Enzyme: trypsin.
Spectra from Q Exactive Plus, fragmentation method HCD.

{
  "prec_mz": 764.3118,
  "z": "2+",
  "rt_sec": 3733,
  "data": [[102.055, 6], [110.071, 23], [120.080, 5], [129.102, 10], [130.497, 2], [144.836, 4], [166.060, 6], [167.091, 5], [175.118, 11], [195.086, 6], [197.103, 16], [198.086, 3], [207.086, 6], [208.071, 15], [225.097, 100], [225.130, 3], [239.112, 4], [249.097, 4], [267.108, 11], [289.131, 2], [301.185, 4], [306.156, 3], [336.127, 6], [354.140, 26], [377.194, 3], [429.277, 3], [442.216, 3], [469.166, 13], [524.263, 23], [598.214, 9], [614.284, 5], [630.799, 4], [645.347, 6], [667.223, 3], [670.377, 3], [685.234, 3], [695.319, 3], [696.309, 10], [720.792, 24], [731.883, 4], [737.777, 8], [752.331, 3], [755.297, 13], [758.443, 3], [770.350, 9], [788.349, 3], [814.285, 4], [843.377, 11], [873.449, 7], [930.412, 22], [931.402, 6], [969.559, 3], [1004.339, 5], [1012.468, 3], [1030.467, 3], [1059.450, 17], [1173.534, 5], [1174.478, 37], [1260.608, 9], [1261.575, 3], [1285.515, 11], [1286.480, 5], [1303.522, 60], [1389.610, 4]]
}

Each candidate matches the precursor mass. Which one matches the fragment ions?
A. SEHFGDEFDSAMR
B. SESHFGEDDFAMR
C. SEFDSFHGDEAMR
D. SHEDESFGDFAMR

D, i.e. SHEDESFGDFAMR.

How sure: very high, 99%
Fragment assignments: 175.12: y1 | 306.16: y2 | 377.19: y3 | 524.26: y4 | 696.31: y6 | 843.38: y7 | 930.41: y8 | 1059.45: y9 | 1174.48: y10 | 1303.52: y11 | 720.79: y12^2+ | 225.10: b2 | 354.14: b3 | 469.17: b4 | 598.21: b5 | 685.23: b6 | 289.13: y2-NH3 | 1285.52: y11-H2O | 207.09: b2-H2O | 336.13: b3-H2O | 667.22: b6-H2O | 197.10: a2 | 755.30: parent-H2O^2+ | 239.11: int(HE-CO) | 249.10: int(HE-H2O) | 267.11: int(HE) | 102.06: E immonium | 110.07: H immonium | 120.08: F immonium